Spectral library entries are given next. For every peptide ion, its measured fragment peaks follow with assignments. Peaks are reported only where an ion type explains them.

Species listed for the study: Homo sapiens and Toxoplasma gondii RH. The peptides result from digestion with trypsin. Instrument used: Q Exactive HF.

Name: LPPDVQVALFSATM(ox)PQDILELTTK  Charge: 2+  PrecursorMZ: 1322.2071
183.150 2 a2
211.145 3 b2
248.162 1 y2
310.141 8 int PPD
312.156 1 int PDV
341.147 5 int PQD
349.209 4 y3
409.209 18 int PPDV
423.222 4 b4
440.213 3 int PDVQ
454.232 5 int PQDI
462.292 6 y4
494.298 5 a5
522.294 7 b5
537.267 26 int PPDVQ
591.335 10 y5
622.354 5 a6
636.338 31 int PPDVQV
650.351 9 b6
696.360 9 int PQDILE
704.418 20 y6
721.428 11 a7
749.417 27 b7
792.459 11 a8
817.501 19 y7
820.461 49 b8
933.539 27 b9
1080.608 14 b10
1157.642 100 y10
1476.757 13 y13
1563.782 18 y14
1646.866 60 y15-CH4SO
Conf.: 99%

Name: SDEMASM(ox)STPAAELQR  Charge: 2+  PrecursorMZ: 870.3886
175.120 4 y1
203.067 3 b2
332.110 11 b3
416.263 5 y3
545.308 3 y4
616.345 4 y5
767.400 3 y7-NH3
784.433 100 y7
885.484 38 y8
972.513 58 y9
1055.545 26 y10-CH4SO
1119.554 16 y10
1142.582 67 y11-CH4SO
1206.580 34 y11
1213.619 39 y12-CH4SO
1277.617 27 y12
Conf.: 99%

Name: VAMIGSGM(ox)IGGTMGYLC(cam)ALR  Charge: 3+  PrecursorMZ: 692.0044
136.076 10 Imm-Y
175.119 5 y1
288.203 10 y2
302.154 5 b3
519.275 20 y4
632.355 23 y5
763.344 7 b8
795.416 21 y6
835.420 4 y7-NH3
852.442 100 y7
983.483 47 y8
1084.523 10 y9
1141.547 22 y10
1180.558 42 y11-H2O
1198.572 71 y11
Conf.: 95%